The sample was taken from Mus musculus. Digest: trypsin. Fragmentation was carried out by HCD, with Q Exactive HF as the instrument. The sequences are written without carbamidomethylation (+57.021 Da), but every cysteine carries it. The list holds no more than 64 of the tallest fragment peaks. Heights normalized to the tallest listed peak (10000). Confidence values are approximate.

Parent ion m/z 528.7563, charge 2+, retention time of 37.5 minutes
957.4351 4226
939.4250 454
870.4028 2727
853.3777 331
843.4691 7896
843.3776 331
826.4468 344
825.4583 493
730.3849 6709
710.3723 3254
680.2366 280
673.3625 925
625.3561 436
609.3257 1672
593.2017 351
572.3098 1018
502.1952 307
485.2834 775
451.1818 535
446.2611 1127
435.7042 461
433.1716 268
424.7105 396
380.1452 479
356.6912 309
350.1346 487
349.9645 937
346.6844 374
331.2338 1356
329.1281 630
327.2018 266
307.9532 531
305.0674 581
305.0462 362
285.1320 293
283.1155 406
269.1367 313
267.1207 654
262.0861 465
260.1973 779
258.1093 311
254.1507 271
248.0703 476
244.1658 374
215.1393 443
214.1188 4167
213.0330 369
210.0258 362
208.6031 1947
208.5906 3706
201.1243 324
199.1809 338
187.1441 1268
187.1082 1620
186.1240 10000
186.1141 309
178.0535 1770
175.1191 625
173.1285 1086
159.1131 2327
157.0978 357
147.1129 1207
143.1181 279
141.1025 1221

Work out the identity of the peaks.
| m/z | ion |
|---|---|
| 147.1129 | y1 |
| 260.1973 | y2 |
| 331.2338 | y3 |
| 446.2611 | y4 |
| 609.3257 | y5 |
| 710.3723 | y6 |
| 870.4028 | y7 |
| 435.7042 | y7++ |
| 957.4351 | y8 |
| 187.1082 | b2 |
| 346.6844 | y6-H2O++ |
| 853.3777 | y7-NH3 |
| 939.4250 | y8-H2O |
| 329.1281 | b3-H2O |
| 159.1131 | a2 |
| 350.1346 | internal YDA |
| 380.1452 | internal TYD |
| 451.1818 | internal TYDA |

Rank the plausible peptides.
VSCTYDALK (99%)

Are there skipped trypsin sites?
Missed sites: 0.